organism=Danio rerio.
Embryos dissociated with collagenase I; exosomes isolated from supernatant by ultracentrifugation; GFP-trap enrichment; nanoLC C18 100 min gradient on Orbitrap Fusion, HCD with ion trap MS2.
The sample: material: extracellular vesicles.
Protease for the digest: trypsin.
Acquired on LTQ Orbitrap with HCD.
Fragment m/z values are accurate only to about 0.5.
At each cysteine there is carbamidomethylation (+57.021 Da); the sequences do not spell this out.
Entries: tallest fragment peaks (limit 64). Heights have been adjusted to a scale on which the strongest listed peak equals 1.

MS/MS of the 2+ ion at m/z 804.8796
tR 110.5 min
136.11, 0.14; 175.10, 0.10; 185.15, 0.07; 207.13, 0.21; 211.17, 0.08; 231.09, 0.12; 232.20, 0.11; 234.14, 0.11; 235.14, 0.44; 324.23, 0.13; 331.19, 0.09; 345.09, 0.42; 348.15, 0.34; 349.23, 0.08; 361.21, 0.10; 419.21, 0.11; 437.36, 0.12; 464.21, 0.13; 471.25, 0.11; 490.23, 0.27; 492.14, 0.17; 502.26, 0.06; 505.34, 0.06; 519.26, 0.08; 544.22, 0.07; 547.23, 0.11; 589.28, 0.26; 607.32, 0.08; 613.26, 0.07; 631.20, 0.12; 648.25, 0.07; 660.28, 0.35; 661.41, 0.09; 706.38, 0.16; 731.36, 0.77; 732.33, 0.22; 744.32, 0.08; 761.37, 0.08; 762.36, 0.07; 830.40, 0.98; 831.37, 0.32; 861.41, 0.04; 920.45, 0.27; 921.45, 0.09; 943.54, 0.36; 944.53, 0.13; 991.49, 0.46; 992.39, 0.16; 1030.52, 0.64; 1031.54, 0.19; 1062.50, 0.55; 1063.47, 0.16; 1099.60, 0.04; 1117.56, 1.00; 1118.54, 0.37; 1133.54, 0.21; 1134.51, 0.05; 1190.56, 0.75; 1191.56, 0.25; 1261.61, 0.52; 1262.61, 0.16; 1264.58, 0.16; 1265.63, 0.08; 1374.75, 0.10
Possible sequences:
#1 DDNFSSIVAAVEEGR - 99%
Formula: C67H105N19O27; Error: +1.2 ppm; Matched intensity: 52%; Cleavages seen: 12 of 14; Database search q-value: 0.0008; Observed mass: 1607.745 Da; Specificity: one end was not made by the enzyme; Stretches of unproven order: E13-G14
Peak labels: y1 +R (175.10); y3 +EG (361.21); y4 +E (490.23); y5 +V (589.28); y6 +A (660.28); y7 +A (731.36); y8 +V (830.40); y9 +I (943.54); y10 +S (1030.52); y11 +S (1117.56); y12 +F (1264.58); b2 +DD (231.09); b3 +N (345.09); b4 +F (492.14); y11-H2O (1099.60); b6-H2O (648.25); b7-H2O (761.37); b8-NH3 (861.41); a4 (464.21); y6 M+1 (661.41); y7 M+1 (732.33); y8 M+1 (831.37); y9 M+1 (944.53); y10 M+1 (1031.54); y11 M+1 (1118.54); y12 M+1 (1265.63)